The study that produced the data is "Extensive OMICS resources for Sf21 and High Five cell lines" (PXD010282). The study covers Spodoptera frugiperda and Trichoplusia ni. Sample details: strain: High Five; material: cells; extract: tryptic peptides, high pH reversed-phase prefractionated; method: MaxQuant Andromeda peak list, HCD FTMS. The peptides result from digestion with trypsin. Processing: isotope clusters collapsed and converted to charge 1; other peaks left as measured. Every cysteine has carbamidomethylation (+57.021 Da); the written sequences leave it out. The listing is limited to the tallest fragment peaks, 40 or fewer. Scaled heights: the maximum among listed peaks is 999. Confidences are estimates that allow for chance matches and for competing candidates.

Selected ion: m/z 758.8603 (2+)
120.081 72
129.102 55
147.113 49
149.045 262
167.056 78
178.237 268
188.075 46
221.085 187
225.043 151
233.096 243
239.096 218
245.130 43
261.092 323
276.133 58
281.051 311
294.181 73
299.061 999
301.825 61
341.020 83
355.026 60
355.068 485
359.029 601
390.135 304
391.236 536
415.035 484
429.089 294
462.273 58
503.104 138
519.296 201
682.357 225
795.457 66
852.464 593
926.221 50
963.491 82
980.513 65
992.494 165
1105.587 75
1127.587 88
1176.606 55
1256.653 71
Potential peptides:
1. MEEFQGLYGAPFK, 0.99
Precursor mass error: -0.5 ppm; Intensity explained: 37%; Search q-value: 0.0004; Protein's organism: Trichoplusia ni; Precursor neutral mass: 1515.706 Da; Order taken from the database: M1-E2, G6-L7
Peak assignments: {"y(8)": 852.464, "y(3)": 391.236, "b(2)": 261.092, "b(3)": 390.135, "a(2)": 233.096, "y(6)": 682.357, "y(5)": 519.296, "y(10)": 1127.587, "y(9)-NH3": 963.491, "y(2)": 294.181, "imm F": 120.081, "y(11)": 1256.653, "y(9)": 980.513, "y(4)": 462.273, "y(1)-H2O": 129.102, "y(1)": 147.113}